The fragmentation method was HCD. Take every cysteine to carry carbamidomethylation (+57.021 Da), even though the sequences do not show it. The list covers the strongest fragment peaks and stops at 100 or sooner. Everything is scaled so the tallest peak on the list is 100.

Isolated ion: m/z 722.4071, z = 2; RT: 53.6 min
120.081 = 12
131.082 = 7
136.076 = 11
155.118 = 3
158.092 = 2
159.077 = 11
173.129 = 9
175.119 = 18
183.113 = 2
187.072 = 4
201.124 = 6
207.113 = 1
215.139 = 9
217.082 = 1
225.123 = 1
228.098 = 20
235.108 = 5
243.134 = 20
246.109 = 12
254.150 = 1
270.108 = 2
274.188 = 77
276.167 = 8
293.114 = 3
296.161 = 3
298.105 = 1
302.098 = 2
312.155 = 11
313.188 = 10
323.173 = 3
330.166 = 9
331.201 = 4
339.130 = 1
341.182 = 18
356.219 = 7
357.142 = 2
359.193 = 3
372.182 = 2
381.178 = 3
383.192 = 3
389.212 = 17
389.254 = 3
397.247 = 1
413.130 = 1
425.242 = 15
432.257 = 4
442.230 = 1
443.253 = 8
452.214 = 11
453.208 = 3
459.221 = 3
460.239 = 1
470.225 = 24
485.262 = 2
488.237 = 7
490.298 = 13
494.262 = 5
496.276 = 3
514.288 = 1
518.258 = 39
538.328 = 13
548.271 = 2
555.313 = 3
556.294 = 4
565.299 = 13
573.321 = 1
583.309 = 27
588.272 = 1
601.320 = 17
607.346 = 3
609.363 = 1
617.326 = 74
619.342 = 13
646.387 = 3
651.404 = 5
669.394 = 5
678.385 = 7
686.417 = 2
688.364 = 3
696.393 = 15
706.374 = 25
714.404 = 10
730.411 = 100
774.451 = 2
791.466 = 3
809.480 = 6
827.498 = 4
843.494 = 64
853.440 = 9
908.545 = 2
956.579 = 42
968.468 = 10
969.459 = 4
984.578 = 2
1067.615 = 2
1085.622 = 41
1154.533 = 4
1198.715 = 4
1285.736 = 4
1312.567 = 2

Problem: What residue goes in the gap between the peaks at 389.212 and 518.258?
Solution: Gap 129.046: glutamate (E), residue mass 129.043.

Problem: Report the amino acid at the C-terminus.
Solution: R, that is, arginine.

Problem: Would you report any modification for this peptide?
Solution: No, none.

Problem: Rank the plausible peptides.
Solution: SASIELILVEDVR
How sure: secure

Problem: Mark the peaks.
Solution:
131.08: a2+
158.09: y1-NH3+
159.08: b2+
173.13: internal SI-CO
175.12: y1+
183.11: internal SI-H2O
201.12: internal SI
215.14: internal IE-CO
225.12: internal IE-H2O
228.10: b3-H2O+
243.13: internal IE
246.11: b3+
274.19: y2+
312.16: internal SIE-H2O
330.17: internal SIE
341.18: b4-H2O+
356.22: internal IEL
359.19: b4+
389.21: y3+
443.25: internal SIEL
460.24: a5+
470.23: b5-H2O+
488.24: b5+
518.26: y4+
573.32: a6+
583.31: b6-H2O+
601.32: b6+
617.33: y5+
696.39: b7-H2O+
714.40: b7+
730.41: y6+
809.48: b8-H2O+
843.49: y7+
908.55: b9-H2O+
956.58: y8+
1067.62: y9-H2O+
1085.62: y9+
1198.72: y10+
1285.74: y11+

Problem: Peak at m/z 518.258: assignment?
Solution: At m/z 518.258: y4+, corresponding to the last 4 residues (EDVR), charge 1+.